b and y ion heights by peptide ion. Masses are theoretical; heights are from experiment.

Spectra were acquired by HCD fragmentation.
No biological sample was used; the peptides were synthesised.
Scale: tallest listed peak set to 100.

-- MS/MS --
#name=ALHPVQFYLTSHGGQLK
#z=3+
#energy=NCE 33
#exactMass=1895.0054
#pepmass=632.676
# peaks
147.1128 <51> y1
185.1284 <5> b2
260.1969 <16> y2
320.1823 <15> y6 2+
322.1874 <100> b3
323.6872 <9> b6 2+
363.6983 <9> y7 2+
397.2214 <5> b7 2+
414.2221 <15> y8 2+
445.2769 <8> y4
502.2984 <46> y5
518.3085 <11> b5
639.3573 <32> y6
646.3671 <27> b6
689.8593 <13> y12 2+
726.3751 <44> b13 2+
726.3893 <44> y7
787.9199 <42> y14 2+
793.4355 <43> b7
827.4370 <73> y8
875.4572 <31> b16 2+
940.5211 <48> y9
956.4988 <28> b8
1069.5829 <6> b9
1103.5844 <40> y10
1250.6528 <39> y11
1378.7114 <12> y12
1477.7798 <6> y13

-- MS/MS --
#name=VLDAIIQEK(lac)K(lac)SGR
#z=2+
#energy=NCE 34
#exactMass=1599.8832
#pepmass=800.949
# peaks
175.1190 <18> y1
213.1598 <17> b2
232.1404 <8> y2
319.1725 <16> y3
328.1867 <37> b3
399.2238 <46> b4
512.3079 <13> b5
519.2885 <16> y4
637.3591 <1> y10 2+
719.4046 <22> y5
848.4472 <28> y6
976.5058 <67> y7
1089.5898 <100> y8
1202.6740 <24> y9
1273.7111 <14> y10
1388.7380 <29> y11
1501.8220 <2> y12

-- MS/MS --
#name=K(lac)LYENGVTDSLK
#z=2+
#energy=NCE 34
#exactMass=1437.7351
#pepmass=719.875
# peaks
147.1128 <83> y1
260.1969 <20> y2
314.2074 <47> b2
347.2289 <39> y3
462.2558 <13> y4
477.2708 <24> b3
563.3035 <45> y5
662.3719 <15> y6
719.3934 <25> y7
833.4363 <38> y8
962.4789 <41> y9
1125.5422 <100> y10
1238.6263 <34> y11

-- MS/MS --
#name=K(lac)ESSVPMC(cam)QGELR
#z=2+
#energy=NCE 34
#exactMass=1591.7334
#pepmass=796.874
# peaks
175.1190 <57> y1
288.2030 <25> y2
330.1660 <100> b2
417.1980 <64> b3
474.2671 <10> y4
504.2300 <10> b4
602.3256 <10> y5

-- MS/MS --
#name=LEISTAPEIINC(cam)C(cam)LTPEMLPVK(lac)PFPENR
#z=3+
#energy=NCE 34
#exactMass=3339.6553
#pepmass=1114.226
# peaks
175.1190 <7> y1
243.1339 <18> b2
289.1619 <12> y2
356.2180 <5> b3
480.2509 <5> y7 2+
515.2573 <16> y4
578.3115 <4> y9 2+
615.3348 <6> b6
662.3256 <4> y5
759.3784 <70> y6
954.5142 <2> b9
959.4945 <14> y7
1058.5629 <5> y8
1155.6157 <100> y9
1268.6997 <12> y10
1399.7402 <7> y11
1528.7828 <2> y12
1625.8356 <33> y13
1726.8833 <4> y14

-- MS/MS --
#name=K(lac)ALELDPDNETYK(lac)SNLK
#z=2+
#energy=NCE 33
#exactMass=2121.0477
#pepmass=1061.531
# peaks
147.1128 <7> y1
260.1969 <8> y2
272.1605 <81> b2
374.2398 <8> y3
385.2445 <100> b3
461.2718 <25> y4
514.2871 <21> b4
661.3879 <29> y5
742.3981 <4> b6
824.4512 <20> y6
925.4989 <16> y7
1054.5415 <9> y8
1168.5845 <12> y9
1380.6642 <66> y11
1495.6910 <10> y12
1608.7751 <5> y13

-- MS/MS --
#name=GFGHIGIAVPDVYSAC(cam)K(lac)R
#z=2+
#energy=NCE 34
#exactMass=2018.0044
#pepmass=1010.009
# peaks
175.1190 <46> y1
205.0972 <20> b2
375.2350 <5> y2
399.1775 <100> b4
512.2616 <63> b5
569.2831 <49> b6
682.3671 <38> b7
753.4042 <48> b8
852.4727 <34> b9
1507.7573 <28> y13

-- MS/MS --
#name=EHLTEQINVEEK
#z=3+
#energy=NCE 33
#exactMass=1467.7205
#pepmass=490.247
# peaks
147.1128 <85> y1
267.1088 <36> b2
276.1554 <39> y2
380.1928 <58> b3
405.1980 <28> y3
481.2405 <25> b4
504.2664 <39> y4
610.2831 <43> b5
618.3093 <100> y5
731.3934 <36> y6
738.3417 <58> b6
851.4258 <7> b7

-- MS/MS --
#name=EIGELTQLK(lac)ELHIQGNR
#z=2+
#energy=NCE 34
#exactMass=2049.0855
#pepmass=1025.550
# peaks
175.1190 <51> y1
243.1339 <27> b2
289.1619 <9> y2
300.1554 <32> b3
346.1833 <33> y3
429.1980 <20> b4
474.2419 <55> y4
542.2820 <7> b5
583.8174 <4> y9 2+
587.3260 <40> y5
607.3192 <12> b10 2+
640.3595 <5> y10 2+
704.3888 <7> y11 2+
724.3849 <82> y6
754.9126 <10> y12 2+
771.3883 <9> b7
811.4547 <14> y13 2+
837.4689 <50> y7
904.4867 <8> y15 2+
966.5115 <83> y8
1084.5885 <4> b9
1166.6277 <100> y9
1279.7117 <75> y10
1407.7703 <51> y11
1463.7740 <10> b12
1508.8180 <76> y12
1621.9020 <20> y13
1704.9166 <5> b14
1807.9661 <5> y15

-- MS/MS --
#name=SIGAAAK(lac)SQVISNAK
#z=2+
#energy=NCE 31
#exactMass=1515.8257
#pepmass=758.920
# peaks
147.1128 <13> y1
201.1234 <29> b2
218.1499 <12> y2
258.1448 <46> b3
329.1819 <18> b4
332.1928 <11> y3
400.2191 <12> b5
419.2249 <59> y4
471.2562 <16> b6
523.7957 <4> y9 2+
532.3090 <32> y5
559.3142 <1> y10 2+
594.8328 <1> y11 2+
631.3774 <15> y6
650.3488 <2> b13 2+
658.8621 <3> y13 2+
671.3723 <1> b7
715.4041 <7> y14 2+
759.4359 <100> y7
846.4680 <95> y8
1046.5841 <39> y9
1117.6212 <38> y10
1188.6583 <33> y11
1259.6954 <2> y12
1299.6903 <5> b13
1316.7168 <27> y13
1370.7274 <1> b14

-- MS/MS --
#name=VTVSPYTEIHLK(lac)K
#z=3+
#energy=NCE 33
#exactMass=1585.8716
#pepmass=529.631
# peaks
147.1128 <27> y1
201.1234 <57> b2
347.2289 <28> y2
355.7316 <2> y5 2+
387.2238 <3> b4
460.3130 <19> y3
470.7767 <8> y7 2+
552.3084 <16> y8 2+
597.3719 <35> y4
600.8348 <100> y9 2+
644.3508 <46> y10 2+
647.3399 <4> b6
710.4559 <21> y5
839.4985 <27> y6
940.5462 <73> y7
1103.6095 <38> y8
1127.5731 <2> b10
1200.6624 <28> y9
1287.6943 <12> y10

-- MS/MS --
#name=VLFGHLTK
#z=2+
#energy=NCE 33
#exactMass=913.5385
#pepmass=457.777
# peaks
147.1128 <33> y1
213.1598 <29> b2
248.1605 <8> y2
278.1661 <2> y5 2+
351.7003 <8> y6 2+
361.2445 <15> y3
408.2423 <7> y7 2+
498.3035 <13> y4
554.3085 <2> b5
555.3250 <35> y5
702.3933 <100> y6
815.4774 <27> y7

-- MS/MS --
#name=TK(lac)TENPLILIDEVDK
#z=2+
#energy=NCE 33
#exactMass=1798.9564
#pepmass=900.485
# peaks
147.1128 <9> y1
262.1397 <19> y2
302.1711 <98> b2
361.2082 <14> y3
403.2187 <46> b3
490.2508 <20> y4
532.2613 <10> b4
605.2777 <40> y5
646.3043 <7> b5
718.3618 <33> y6
743.3570 <4> b6
831.4458 <68> y7
856.4411 <5> b7
944.5299 <26> y8
969.5251 <4> b8
1057.6140 <10> y9
1154.6667 <100> y10
1268.7096 <22> y11
1397.7522 <16> y12
1498.7999 <35> y13